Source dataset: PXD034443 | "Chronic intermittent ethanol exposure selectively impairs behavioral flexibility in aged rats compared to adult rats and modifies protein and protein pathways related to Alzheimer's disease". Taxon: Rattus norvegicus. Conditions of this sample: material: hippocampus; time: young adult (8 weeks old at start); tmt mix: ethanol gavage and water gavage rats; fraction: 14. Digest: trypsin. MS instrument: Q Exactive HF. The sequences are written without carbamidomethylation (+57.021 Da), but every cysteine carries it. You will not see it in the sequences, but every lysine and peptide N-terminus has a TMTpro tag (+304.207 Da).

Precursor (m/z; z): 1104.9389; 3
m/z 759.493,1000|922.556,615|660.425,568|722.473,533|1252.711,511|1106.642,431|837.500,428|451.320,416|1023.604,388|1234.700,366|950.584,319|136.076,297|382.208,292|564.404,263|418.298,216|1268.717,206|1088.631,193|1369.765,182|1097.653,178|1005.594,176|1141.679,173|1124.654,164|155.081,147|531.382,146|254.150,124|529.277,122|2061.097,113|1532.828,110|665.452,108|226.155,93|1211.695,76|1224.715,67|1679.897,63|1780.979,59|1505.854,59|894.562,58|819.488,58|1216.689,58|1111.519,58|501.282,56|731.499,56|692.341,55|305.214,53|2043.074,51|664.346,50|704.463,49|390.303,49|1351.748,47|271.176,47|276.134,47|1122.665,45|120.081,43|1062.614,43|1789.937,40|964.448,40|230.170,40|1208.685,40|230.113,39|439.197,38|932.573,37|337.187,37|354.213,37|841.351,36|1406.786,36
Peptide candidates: {"ILEVYTTQPGVQFYTGNFLDGTLK": "secure, 99%"}
PTMs: only the fixed ones
Elemental formula: C142[13C]14H240N30[15N]4O44
Matched intensity: 90%
Backbone bonds with an ion: 22 of 23
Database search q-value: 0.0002
Source protein: Galactose mutarotase (Galm, Q66HG4)
Position in protein: 268-291
Observed mass: 3311.795 Da
Ion assignments: y1 451.320, y2 564.404, y3 665.452, y4 722.473, y5 837.500, y6 950.584, y7 1097.653, y8 1211.695, y9 1268.717, y10 1369.765, y11 1532.828, y12 1679.897, y16 2061.097, b1 418.298, b2 531.382, b3 660.425, b4 759.493, b5 922.556, b6 1023.604, b7 1124.654, b8 1252.711, b10 1406.786, b11 1505.854, b13 1780.979, y4-H2O 704.463, y5-H2O 819.488, y6-H2O 932.573, y10-H2O 1351.748, y13-H2O 1789.937, y16-H2O 2043.074, b6-H2O 1005.594, b7-H2O 1106.642, b8-H2O 1234.700, a1 390.303, a4 731.499, a5 894.562, a8 1224.715, int PG 155.081, int TQ 230.113, int PGV 254.150, int QF 276.134, int QPGV 382.208, int QFY 439.197, int PGVQF 529.277, int PGVQFY 692.341, Imm-F 120.081, Imm-Y 136.076, tag ion 305.214